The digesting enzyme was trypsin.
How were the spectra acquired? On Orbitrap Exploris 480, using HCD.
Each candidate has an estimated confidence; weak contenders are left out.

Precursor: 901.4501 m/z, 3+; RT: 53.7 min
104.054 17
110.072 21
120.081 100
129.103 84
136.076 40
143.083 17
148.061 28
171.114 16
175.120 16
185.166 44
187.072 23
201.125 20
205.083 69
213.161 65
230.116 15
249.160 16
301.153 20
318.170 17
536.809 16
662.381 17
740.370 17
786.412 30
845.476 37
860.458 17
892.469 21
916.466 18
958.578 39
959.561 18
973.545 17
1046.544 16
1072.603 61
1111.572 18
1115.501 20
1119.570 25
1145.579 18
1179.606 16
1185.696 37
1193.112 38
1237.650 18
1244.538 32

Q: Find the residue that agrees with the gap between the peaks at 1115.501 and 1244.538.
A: Subtraction gives 129.037, which matches the residue mass of glutamate (E) (129.043).

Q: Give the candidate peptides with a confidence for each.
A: VLIDKFELGGISSVEEDMKM[Oxidation]FLGE (0.95); else VLIDKFELGGISSVEEDM[Oxidation]KMFLGE (0.05)
Positional isomers that this scan does not fully resolve.

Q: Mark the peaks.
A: 104.054 is M immonium, 120.081 is F immonium, 148.061 is y1, 171.114 is int(LG), 185.166 is a2, 187.072 is y2-H2O, 201.125 is int(IS), 205.083 is y2, 213.161 is b2, 318.170 is y3, 536.809 is b10 2+, 740.370 is y6, 845.476 is b7, 916.466 is b17 2+, 958.578 is b8, 1072.603 is b10, 1115.501 is y9, 1119.570 is b20 2+, 1185.696 is b11, 1193.112 is b21 2+, 1244.538 is y10

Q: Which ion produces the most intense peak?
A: m/z 120.081 represents F immonium, namely the immonium ion of phenylalanine.

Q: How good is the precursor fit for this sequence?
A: Calculated m/z: 901.4483; error: +2.0 ppm.

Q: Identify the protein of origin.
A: Hydroxylamine reductase (hcp, Q6LZA9, Methanococcus maripaludis), residues 523 to 546.

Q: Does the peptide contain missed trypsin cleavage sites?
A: Missed after K5 and K19; count 2.